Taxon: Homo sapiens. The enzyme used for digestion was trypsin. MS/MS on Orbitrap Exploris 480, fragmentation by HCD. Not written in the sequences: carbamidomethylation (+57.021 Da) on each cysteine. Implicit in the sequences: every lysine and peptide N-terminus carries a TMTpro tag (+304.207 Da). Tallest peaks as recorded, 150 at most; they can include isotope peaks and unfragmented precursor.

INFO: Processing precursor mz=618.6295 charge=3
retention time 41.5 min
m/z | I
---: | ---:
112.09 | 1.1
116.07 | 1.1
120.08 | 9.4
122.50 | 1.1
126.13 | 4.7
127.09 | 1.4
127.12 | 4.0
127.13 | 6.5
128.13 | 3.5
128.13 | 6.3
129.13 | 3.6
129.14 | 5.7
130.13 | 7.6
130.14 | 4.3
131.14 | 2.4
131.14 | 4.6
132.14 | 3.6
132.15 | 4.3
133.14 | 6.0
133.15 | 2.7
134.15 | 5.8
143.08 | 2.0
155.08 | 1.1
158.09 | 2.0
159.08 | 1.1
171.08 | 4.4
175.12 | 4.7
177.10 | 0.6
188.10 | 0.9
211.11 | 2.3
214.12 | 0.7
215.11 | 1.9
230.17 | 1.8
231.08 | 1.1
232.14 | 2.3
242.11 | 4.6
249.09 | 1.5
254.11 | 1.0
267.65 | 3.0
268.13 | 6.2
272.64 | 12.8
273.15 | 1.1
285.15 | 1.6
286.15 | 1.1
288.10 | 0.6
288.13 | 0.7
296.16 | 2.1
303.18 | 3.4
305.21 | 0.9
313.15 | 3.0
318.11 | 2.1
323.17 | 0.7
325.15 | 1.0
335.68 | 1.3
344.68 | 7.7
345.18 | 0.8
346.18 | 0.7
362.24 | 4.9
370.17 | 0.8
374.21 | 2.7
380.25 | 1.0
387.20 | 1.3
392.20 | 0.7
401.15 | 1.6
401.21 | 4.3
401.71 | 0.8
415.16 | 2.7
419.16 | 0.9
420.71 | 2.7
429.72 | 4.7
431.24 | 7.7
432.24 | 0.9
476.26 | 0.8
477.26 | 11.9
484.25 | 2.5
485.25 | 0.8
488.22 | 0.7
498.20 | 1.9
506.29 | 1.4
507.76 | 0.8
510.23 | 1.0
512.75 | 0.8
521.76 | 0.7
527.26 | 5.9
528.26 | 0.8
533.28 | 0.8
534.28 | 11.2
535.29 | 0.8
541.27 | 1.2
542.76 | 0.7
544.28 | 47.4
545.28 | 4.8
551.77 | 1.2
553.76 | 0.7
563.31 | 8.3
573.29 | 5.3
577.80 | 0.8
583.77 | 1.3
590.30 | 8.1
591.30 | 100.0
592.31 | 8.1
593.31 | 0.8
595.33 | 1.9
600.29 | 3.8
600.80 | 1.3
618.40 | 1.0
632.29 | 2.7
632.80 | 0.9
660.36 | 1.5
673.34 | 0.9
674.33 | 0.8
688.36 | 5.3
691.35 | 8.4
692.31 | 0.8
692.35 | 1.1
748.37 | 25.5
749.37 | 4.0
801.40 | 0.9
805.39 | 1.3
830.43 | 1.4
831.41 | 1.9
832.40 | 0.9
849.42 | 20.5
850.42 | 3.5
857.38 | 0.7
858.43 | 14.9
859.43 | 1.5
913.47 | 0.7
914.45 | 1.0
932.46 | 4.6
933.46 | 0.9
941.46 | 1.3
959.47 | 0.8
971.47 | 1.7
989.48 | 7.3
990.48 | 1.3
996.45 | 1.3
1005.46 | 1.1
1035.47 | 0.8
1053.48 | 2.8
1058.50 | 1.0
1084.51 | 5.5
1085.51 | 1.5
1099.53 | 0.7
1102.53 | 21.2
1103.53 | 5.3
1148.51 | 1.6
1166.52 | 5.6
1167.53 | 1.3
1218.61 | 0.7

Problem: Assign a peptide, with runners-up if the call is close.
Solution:
  GDGGPP[+15.9949]GM[+15.9949]TGFP[+15.9949]GAAGR: 0.90

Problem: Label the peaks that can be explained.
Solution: y1 = 175.12; y2 = 232.14; y3 = 303.18; y4 = 374.21; y5 = 431.24; y6 = 544.28; y6²⁺ = 272.64; y7 = 691.35; y7²⁺ = 346.18; y8 = 748.37; y9 = 849.42; y10 = 996.45; y11 = 1053.48; y12 = 1166.52; y12²⁺ = 583.77; y13²⁺ = 632.29; b1 = 362.24; b2 = 477.26; b3 = 534.28; b4 = 591.30; b5 = 688.36; b6 = 801.40; b7 = 858.43; b8 = 1005.46; y1-NH3 = 158.09; y2-NH3 = 215.11; y3-NH3 = 286.15; y6-NH3 = 527.26; y7-NH3 = 674.33; y9-H2O = 831.41; y9-NH3 = 832.40; y10-CH4SO = 932.46; y11-CH4SO = 989.48; y11-H2O = 1035.47; y12-CH4SO = 1102.53; y12-H2O = 1148.51; y12-CH4SO²⁺ = 551.77; y13-CH4SO²⁺ = 600.29; b4-H2O = 573.29; b8-CH4SO = 941.46; b10-CH4SO = 1099.53; a3 = 506.29; a4 = 563.31; a5 = 660.36; a7 = 830.43; internal GP-CO = 127.09; internal AA = 143.08; internal GP = 155.08; internal TG = 159.08; internal P[+15.9949]G = 171.08; internal PP[+15.9949] = 211.11; internal M[+15.9949]T-H2O = 231.08; internal P[+15.9949]GA = 242.11; internal M[+15.9949]T = 249.09; internal GPP[+15.9949] = 268.13; internal P[+15.9949]GAA = 313.15; internal P[+15.9949]GM[+15.9949] = 318.11; internal GGPP[+15.9949] = 325.15; internal P[+15.9949]GAAG = 370.17; internal PP[+15.9949]GM[+15.9949] = 415.16; internal P[+15.9949]GM[+15.9949]T = 419.16; immonium R-NH3 = 112.09; immonium F = 120.08; cleaved tag = 305.21; reporter ion = 126.13; reporter ion = 127.12; reporter ion = 127.13; reporter ion = 128.13; reporter ion = 128.13; reporter ion = 129.13; reporter ion = 129.14; reporter ion = 130.13; reporter ion = 130.14; reporter ion = 131.14; reporter ion = 131.14; reporter ion = 132.14; reporter ion = 132.15; reporter ion = 133.14; reporter ion = 133.15; reporter ion = 134.15; y6²⁺+i = 273.15; y5+i = 432.24; y6-NH3+i = 528.26; b3+i = 535.29; y6+i = 545.28; b4+i = 592.31; b4+2i = 593.31; y13-CH4SO²⁺+i = 600.80; y13²⁺+i = 632.80; y7+i = 692.35; y8+i = 749.37; y9+i = 850.42; b7+i = 859.43; y10-CH4SO+i = 933.46; y11-CH4SO+i = 990.48; y12-CH4SO+i = 1103.53; y12+i = 1167.53

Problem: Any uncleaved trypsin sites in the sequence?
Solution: The peptide contains none.

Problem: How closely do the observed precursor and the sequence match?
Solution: Calculation gives m/z 618.6306, hence an error of -1.7 ppm.

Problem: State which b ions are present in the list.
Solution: b1, b2, b3, b4, b5, b6, b7 and b8.